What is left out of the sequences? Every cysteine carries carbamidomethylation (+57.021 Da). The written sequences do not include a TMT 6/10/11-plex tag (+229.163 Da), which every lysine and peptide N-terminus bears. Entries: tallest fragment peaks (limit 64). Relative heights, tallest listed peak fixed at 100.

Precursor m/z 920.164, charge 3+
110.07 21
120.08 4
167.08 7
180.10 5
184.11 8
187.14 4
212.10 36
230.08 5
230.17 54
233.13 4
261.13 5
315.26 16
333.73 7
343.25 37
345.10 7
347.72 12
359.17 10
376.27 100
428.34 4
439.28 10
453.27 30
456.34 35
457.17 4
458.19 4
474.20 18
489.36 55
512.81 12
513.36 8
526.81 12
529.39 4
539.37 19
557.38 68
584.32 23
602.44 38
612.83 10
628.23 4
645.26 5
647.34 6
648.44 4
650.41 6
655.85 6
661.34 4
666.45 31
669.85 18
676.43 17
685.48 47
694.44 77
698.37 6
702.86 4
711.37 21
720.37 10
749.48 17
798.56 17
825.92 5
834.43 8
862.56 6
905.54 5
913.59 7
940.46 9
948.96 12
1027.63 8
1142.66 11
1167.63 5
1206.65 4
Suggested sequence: IITHPNFN[Deamidated]GNTLDNDIM[Oxidation]LIK
Probability: 99%
Other possibilities: -
Mods: deamidation on N8 and oxidation on M17 | Molecular formula: C117[13C]8H202N28[15N]2O37S | Intensity explained: 91% | Cleavages seen: 17 of 19 | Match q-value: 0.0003 | Protein match: Trypsin (P00761) | Taxon: Sus scrofa | Observed mass: 2757.470 Da | Order taken from the database: P5-N6, N14-D15
Peak identities: 376.27 [y1+], 694.44 [b4+], 557.38 [b3+], 489.36 [y2+], 230.17 [whole tag], 685.48 [y4-CH4SO+], 602.44 [y3+], 343.25 [b1+], 212.10 [int(PN)], 456.34 [b2+], 666.45 [a4+], 453.27 [b6++], 584.32 [b8++], 711.37 [b11-H2O++], 110.07 [imm. H], 539.37 [b3-H2O+], 474.20 [int(PNFN[Deamidated])], 669.85 [b10++], 749.48 [y4+], 676.43 [b4-H2O+], 798.56 [y5-CH4SO+], 315.26 [a1+], 347.72 [b4++], 948.96 [b15++], 526.81 [b7++], 1142.66 [y8-CH4SO+], 612.83 [b9++], 720.37 [b11++], 359.17 [int(PNF)], 940.46 [b15-NH3++], 184.11 [int(PN-CO)], 1027.63 [y7-CH4SO+], 834.43 [b13++], 913.59 [y6-CH4SO+], 345.10 [int(DND)], 862.56 [y5+], 261.13 [int(IM[Oxidation])], 230.08 [int(DN)], 905.54 [b6+], 1167.63 [b8+], 825.92 [b13-NH3++], 645.26 [int(PNFN[Deamidated]GN)], 661.34 [b10-NH3++], 1206.65 [y8+], 428.34 [a2+], 233.13 [int(IM[Oxidation]-CO)], 458.19 [int(LDND)], 529.39 [a3+], 120.08 [imm. F]

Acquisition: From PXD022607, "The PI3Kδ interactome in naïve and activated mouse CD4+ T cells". Organism(s): Mus musculus. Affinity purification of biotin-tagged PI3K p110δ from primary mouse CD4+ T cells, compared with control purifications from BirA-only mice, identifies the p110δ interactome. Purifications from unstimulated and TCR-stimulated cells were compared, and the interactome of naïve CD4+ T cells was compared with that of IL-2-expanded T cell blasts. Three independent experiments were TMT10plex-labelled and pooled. Sample conditions: material: CD4+ T cell blasts; extract: streptavidin affinity purification; mixed: p110δ-AviTag vs control pull-down, unstimulated vs TCR-stimulated. Enzyme used for proteolysis: trypsin. MS2 spectra: HCD, acquired on Q Exactive Plus.